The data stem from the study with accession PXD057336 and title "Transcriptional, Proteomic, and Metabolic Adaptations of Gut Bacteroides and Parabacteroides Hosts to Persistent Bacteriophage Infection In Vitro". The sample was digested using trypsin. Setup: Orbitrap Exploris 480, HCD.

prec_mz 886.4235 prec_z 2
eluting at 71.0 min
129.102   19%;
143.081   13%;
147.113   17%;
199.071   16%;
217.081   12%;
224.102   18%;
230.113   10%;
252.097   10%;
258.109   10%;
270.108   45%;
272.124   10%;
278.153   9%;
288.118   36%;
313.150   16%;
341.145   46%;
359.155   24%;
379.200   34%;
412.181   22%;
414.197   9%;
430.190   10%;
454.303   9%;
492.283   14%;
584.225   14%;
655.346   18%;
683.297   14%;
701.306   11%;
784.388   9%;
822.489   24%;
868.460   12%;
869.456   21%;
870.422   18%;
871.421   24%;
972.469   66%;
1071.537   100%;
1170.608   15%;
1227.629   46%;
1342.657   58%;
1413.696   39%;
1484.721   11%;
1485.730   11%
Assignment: ESAAADGVVTSEYITMK 0.99
Modifications: none; Chemical formula: C75H122N18O29S; Monoisotopic mass: 1770.8346 Da; Precursor mass error: -1.2 ppm; Share of listed intensity explained: 85%; Backbone bonds with an ion: 15 of 16; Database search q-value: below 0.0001; Neutral mass: 1770.832 Da
What each peak is:
129.102   19% = y1-H2O;
143.081   13% = int(AA);
147.113   17% = y1;
199.071   16% = b2-H2O;
217.081   12% = b2;
224.102   18% = unknown;
230.113   10% = int(SAA);
252.097   10% = unknown;
258.109   10% = int(AAD);
270.108   45% = b3-H2O;
272.124   10% = int(DGV);
278.153   9% = y2;
288.118   36% = b3;
313.150   16% = unknown;
341.145   46% = b4-H2O;
359.155   24% = b4;
379.200   34% = y3;
412.181   22% = b5-H2O;
414.197   9% = unknown;
430.190   10% = b5;
454.303   9% = unknown;
492.283   14% = y4;
584.225   14% = b7-H2O;
655.346   18% = y5;
683.297   14% = b8-H2O;
701.306   11% = b8;
784.388   9% = y6;
822.489   24% = unknown;
868.460   12% = unknown;
869.456   21% = unknown;
870.422   18% = unknown;
871.421   24% = y7;
972.469   66% = y8;
1071.537   100% = y9;
1170.608   15% = y10;
1227.629   46% = y11;
1342.657   58% = y12;
1413.696   39% = y13;
1484.721   11% = y14;
1485.730   11% = y14 M+1